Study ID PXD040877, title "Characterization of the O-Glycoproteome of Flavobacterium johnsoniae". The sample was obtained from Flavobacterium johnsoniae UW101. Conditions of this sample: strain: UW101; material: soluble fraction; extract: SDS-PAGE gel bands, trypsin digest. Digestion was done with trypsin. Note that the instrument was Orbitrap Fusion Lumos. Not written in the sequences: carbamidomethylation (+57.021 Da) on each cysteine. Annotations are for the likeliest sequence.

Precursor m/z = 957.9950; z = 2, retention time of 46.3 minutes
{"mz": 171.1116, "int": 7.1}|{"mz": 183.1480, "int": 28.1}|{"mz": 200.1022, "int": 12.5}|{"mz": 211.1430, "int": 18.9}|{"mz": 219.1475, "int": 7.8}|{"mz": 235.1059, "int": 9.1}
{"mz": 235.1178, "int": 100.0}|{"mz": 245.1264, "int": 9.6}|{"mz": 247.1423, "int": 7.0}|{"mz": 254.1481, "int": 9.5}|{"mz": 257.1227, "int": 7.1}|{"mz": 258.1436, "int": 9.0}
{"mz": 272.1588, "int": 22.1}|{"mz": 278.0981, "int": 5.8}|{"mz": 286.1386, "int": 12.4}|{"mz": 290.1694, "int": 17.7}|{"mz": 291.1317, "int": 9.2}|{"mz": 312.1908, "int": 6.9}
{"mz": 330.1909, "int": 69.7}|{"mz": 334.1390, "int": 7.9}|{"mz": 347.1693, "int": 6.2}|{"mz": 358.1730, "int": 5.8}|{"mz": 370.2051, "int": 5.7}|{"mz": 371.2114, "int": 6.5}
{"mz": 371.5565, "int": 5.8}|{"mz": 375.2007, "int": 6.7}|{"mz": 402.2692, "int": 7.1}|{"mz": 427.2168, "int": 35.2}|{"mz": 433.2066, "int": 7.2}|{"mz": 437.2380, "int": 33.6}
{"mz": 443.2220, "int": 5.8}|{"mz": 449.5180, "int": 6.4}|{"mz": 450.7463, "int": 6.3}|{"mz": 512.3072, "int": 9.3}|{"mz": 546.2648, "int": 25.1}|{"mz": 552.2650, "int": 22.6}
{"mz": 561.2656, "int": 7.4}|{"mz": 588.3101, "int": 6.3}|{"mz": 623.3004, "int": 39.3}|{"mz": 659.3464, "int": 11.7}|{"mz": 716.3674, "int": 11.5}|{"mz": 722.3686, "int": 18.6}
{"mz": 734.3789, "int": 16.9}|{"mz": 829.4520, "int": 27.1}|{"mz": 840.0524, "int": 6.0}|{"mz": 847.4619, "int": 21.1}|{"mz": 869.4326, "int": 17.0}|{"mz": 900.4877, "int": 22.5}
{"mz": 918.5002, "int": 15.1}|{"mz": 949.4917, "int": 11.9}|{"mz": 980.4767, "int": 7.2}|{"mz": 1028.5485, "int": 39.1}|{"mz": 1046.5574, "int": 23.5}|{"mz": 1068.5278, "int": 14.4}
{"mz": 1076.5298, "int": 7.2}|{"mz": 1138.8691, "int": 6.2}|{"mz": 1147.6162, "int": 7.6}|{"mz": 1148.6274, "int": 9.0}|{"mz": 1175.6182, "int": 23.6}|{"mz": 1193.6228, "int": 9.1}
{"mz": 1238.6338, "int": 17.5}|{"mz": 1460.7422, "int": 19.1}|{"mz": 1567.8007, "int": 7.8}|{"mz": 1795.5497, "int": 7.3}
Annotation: int(IG) 171.11, int(PL-CO) 183.15, int(AQ) 200.10, int(PL) 211.14, int(FV-CO) 219.15, b2 235.12, int(FV) 247.14, y2-H2O 272.16, int(DIG) 286.14, y2 290.17, int(FE(me)) 291.13, int(PLT) 312.19, b3-H2O 330.19, int(ADF) 334.14, int(AQF) 347.17, int(GLAQ) 370.21, int(QFV) 375.20, int(PLTD) 427.22, int(FVAD) 433.21, y3 437.24, b9-H2O++ 450.75, b5-H2O 546.26, y4 552.27, b11-H2O++ 588.31, y5 623.30, b6-H2O 659.35, b7-H2O 716.37, y6 722.37, b7 734.38, b8-H2O 829.45, b8 847.46, y7 869.43, b9-H2O 900.49, b9 918.50, parent-NH3++ 949.49, b10-H2O 1028.55, b10 1046.56, y9 1068.53, b11-H2O 1175.62, b11 1193.62, y11 1238.63, b14-H2O 1460.74, y14 1567.80
Putative peptide: HPLTDIGLAQFVADFE(me)K
Certainty: strong, 90%
Other contenders: n/a
Mods: methylation on E16
Theoretical neutral mass: 1913.9887 Da
Error: -6.9 ppm
Bonds covered: 12 of 16
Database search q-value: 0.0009
Protein's organism: Flavobacterium johnsoniae
Observed mass: 1913.975 Da
Order not fixed by the main ion series: H1-P2, T4-I6, E16-K17